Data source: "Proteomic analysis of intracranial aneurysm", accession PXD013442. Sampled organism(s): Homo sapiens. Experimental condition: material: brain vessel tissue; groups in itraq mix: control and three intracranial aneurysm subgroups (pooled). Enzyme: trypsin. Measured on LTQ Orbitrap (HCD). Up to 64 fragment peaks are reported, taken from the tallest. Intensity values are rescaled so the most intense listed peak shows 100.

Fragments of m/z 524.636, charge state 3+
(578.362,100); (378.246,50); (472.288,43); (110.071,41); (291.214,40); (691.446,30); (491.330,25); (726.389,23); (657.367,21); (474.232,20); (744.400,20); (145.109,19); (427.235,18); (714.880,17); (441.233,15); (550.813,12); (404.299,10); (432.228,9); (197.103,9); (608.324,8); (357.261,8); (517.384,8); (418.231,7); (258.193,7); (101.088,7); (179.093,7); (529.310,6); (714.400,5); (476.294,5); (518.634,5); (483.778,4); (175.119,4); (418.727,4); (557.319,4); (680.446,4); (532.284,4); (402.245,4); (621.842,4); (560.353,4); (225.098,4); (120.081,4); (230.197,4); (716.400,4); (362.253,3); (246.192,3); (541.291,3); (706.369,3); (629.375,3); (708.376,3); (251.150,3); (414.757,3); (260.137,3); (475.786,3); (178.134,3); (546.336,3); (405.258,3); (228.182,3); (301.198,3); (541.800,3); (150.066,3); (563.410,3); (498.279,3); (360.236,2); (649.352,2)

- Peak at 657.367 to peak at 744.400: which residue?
  Taking the difference yields 87.033, in agreement with serine (S), residue mass 87.032.

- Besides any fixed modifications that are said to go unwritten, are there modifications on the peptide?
  Yes, the peptide is modified: an iTRAQ 4-plex tag on the N-terminus, deamidation on N3 and an iTRAQ 4-plex tag on K12.

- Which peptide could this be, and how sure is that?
  (+144.10)-LVN(+0.98)GQSHISLSK(+144.10)
How sure: 99%
Lower-ranked matches: nothing close

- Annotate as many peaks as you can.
  H immonium at 110.071; whole tag at 145.109; int(SH-CO) at 197.103; int(SH) at 225.098; a1 at 230.197; int(HI) at 251.150; b1 at 258.193; y1 at 291.214; b2 at 357.261; y2-H2O at 360.236; y2 at 378.246; y6 2+ at 414.757; b7-H2O 2+ at 432.228; b7 2+ at 441.233; b3 at 472.288; y3 at 491.330; prec-H2O 3+ at 518.634; b4 at 529.310; b9-H2O 2+ at 532.284; b9 2+ at 541.291; y9 2+ at 550.813; y4-H2O at 560.353; y4 at 578.362; y10 2+ at 608.324; a5 at 629.375; y11-NH3 2+ at 649.352; b5 at 657.367; y5 at 691.446; a6 at 716.400; b6-H2O at 726.389; b6 at 744.400

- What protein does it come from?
  Complement C4-A (C4A, P0C0L4), residues 305 to 316 (not unique: other genes encoding it, 1).